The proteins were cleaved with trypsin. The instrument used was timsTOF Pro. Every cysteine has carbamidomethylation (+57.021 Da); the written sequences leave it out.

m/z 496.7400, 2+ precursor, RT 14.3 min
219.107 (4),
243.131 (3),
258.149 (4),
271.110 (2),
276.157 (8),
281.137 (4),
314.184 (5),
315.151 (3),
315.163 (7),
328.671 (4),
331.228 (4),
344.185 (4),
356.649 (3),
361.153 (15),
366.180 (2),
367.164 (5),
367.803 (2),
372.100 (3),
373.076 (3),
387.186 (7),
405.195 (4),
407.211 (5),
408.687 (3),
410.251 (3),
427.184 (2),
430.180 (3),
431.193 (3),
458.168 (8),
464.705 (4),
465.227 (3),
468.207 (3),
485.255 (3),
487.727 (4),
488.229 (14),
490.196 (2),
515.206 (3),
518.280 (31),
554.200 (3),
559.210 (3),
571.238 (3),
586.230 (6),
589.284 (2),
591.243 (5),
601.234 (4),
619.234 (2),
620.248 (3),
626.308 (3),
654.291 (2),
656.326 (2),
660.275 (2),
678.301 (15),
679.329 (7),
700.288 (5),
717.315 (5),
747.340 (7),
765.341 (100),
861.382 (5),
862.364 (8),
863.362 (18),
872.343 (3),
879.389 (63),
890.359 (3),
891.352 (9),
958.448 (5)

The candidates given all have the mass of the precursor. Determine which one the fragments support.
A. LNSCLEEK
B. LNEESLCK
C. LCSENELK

It's A: LNSCLEEK. How many b and y ions match? 8 for A, 2 for B and 3 for C.

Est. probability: 99%
Assigned peaks:
y2 +EK 276.16
y3 +E 405.20
y4 +L 518.28
y5 +C 678.30
y6 +S 765.34
y7 +N 879.39
b3 +LNS 315.16
b6 +CLE 717.32
y2-H2O 258.15
y3-H2O 387.19
y6-H2O 747.34
y7-H2O 861.38
y7-NH3 862.36
y7-H2O 2+ 431.19
b4-NH3 458.17
b6-NH3 700.29
p-H2O 2+ 487.73
p-NH3 2+ 488.23
LE internal 243.13
SCL internal 361.15
SCLE internal 490.20